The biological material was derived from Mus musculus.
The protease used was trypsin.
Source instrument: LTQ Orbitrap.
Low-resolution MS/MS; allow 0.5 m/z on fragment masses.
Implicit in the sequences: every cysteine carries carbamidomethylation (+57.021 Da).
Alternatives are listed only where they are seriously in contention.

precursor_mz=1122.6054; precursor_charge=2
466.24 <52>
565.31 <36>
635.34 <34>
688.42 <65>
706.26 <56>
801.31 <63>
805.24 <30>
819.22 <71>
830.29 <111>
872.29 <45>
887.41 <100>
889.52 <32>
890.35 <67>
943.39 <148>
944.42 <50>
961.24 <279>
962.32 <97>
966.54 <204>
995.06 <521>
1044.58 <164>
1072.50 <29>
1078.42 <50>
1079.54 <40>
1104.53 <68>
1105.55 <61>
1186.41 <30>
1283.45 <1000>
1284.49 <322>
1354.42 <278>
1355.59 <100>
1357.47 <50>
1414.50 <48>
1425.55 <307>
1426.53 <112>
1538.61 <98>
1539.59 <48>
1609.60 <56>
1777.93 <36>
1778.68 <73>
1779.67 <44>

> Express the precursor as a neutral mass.
Neutral mass: 2243.196 Da; formula: (m/z − 1.00728) × 2.

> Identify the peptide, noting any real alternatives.
GVVGPGPAAIAAPGGGGAGPPAVGGGGGR(+6.02)
Probability correct: 0.99
Other candidates: none

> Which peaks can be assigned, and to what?
466.24 y6 | 830.29 y10 | 887.41 y11 | 1072.50 y14 | 1186.41 y16 | 1283.45 y17 | 1354.42 y18 | 1425.55 y19 | 1538.61 y20 | 1609.60 y21 | 805.24 y21²⁺ | 1777.93 y23 | 889.52 y23²⁺ | 966.54 y25²⁺ | 995.06 y26²⁺ | 1044.58 y27²⁺ | 635.34 b8 | 706.26 b9 | 819.22 b10 | 890.35 b11 | 961.24 b12 | 1357.47 b18 | 1414.50 b19 | 1778.68 b23 | 688.42 b9-H2O | 801.31 b10-H2O | 872.29 b11-H2O | 943.39 b12-H2O | 944.42 b12-H2O iso1 | 962.32 b12 iso1 | 1284.49 y17 iso1 | 1355.59 y18 iso1 | 1426.53 y19 iso1 | 1539.59 y20 iso1 | 1779.67 b23 iso1

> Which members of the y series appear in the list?
y6, y10, y11, y14, y16, y17, y18, y19, y20, y21, y23, y25, y26 and y27.

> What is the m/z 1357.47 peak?
The peak at m/z 1357.47 belongs to b18, i.e. the first 18 residues (GVVGPGPAAIAAPGGGGA), charge 1+.